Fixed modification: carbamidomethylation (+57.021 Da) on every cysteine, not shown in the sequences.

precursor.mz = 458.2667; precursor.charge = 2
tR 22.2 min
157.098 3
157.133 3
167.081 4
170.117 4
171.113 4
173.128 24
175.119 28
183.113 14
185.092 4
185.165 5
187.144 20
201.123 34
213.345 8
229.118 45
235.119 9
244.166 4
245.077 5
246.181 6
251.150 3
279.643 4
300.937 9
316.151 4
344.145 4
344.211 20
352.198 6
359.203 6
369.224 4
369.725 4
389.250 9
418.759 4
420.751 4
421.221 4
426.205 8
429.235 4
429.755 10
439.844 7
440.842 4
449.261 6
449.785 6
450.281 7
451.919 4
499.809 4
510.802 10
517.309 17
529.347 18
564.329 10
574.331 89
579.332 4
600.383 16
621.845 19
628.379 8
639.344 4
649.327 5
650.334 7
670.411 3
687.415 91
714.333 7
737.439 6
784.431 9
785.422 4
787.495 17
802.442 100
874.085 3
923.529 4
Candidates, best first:
1. IDIANTLR (fair)
Interpreted peaks: 175.119 y1 +R; 389.250 y3 +TL; 574.331 y5 +AN; 687.415 y6 +I; 344.211 y6²⁺; 802.442 y7 +D; 229.118 b2 +ID; 784.431 y7-H2O; 785.422 y7-NH3; 201.123 a2; 449.261 parent-H2O²⁺

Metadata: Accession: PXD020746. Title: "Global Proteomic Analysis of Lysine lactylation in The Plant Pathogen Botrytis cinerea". Conditions of this sample: organism: Botrytis cinerea; strain: B05.10; material: mycelium; genotype: wild type; medium: YEPD; extract: anti-lactyllysine enriched tryptic peptides. Proteins were subjected to digestion with trypsin. Tandem mass spectra were obtained on Q Exactive HF by means of HCD fragmentation.